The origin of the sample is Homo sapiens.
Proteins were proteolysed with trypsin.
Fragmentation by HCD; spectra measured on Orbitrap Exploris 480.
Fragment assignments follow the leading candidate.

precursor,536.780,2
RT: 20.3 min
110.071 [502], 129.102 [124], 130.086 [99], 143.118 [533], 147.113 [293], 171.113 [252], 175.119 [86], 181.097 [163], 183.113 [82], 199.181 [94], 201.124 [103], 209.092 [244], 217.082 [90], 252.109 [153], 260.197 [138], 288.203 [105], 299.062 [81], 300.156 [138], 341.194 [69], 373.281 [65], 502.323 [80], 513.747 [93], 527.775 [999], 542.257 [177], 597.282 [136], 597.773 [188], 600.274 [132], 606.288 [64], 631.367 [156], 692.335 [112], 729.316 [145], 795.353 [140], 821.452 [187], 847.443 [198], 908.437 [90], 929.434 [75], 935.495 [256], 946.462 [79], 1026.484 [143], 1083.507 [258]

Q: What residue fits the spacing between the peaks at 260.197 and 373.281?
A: The spacing comes out at 113.084. That corresponds to leucine or isoleucine (L/I), residue mass 113.084.

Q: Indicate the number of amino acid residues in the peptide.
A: 9 residues in total.

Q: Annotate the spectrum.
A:
527.775  precursor-H2O++
147.113  y1
209.092  b2-NH3
847.443  y7
631.367  y5
795.353  b7-H2O
260.197  y2
129.102  y1-H2O
130.086  y1-NH3
908.437  b8-H2O
502.323  y4
373.281  y3

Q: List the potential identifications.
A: QPSEEEIIK
Match confidence: 90%
Not ruled out: HNYQLELR - 5%
Different peptides fit this precursor.
Another precursor seems to contribute: AVEVQGPSLESGDHGK, charge 3, m/z 537.27; its peaks: b2 171.113, b3 300.156, y3 341.194, y6 600.274, y7 729.316, y9 929.434, y10 1026.484, y11 1083.507